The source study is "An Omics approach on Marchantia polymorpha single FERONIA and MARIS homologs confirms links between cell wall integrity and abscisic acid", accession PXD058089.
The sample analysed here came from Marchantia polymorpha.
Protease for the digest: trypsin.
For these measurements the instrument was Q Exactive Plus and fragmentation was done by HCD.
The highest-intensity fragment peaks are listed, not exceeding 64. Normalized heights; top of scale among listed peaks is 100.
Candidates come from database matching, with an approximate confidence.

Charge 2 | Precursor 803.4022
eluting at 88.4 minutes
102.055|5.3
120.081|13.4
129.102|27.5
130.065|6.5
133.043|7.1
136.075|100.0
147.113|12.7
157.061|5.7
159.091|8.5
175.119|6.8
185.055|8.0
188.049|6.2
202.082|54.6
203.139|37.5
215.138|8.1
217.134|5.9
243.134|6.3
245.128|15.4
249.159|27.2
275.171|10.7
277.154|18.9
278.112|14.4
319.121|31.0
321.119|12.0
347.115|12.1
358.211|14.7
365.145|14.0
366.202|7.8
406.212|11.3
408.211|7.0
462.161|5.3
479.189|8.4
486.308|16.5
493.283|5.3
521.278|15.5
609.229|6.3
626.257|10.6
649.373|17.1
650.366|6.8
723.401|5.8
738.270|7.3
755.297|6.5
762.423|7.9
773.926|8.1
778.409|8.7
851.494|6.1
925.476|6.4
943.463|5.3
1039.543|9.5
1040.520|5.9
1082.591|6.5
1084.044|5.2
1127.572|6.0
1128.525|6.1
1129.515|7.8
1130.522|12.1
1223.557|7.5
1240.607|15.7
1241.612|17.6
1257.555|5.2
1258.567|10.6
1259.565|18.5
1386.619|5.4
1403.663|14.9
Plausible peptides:
- SNYNFEKPFLYLA (confidence 99%)
Elemental formula: C78H108N16O21
Mass error: +1.5 ppm
Intensity explained: 57%
Backbone bonds with an ion: 8 of 12
Measured neutral mass: 1604.790 Da
Cleavage: one end was not made by the enzyme
Order not shown by the fragments: S1-N2, P8-L10, L12-A13
Interpreted peaks:
- y2, 203.14
- y3, 366.20
- y6, 723.40
- y7, 851.49
- b2, 202.08
- b3, 365.15
- b4, 479.19
- b5, 626.26
- b6, 755.30
- b10, 1240.61
- b11, 1403.66
- b2-NH3, 185.06
- b4-NH3, 462.16
- b5-NH3, 609.23
- b6-NH3, 738.27
- int(PF-CO), 217.13
- int(PF), 245.13
- int(LY-CO), 249.16
- int(LY), 277.15
- int(NY), 278.11
- int(PFL), 358.21
- int(KPFL), 486.31
- int(PFLY), 521.28
- E immonium, 102.06
- F immonium, 120.08
- Y immonium, 136.08
- b10+i, 1241.61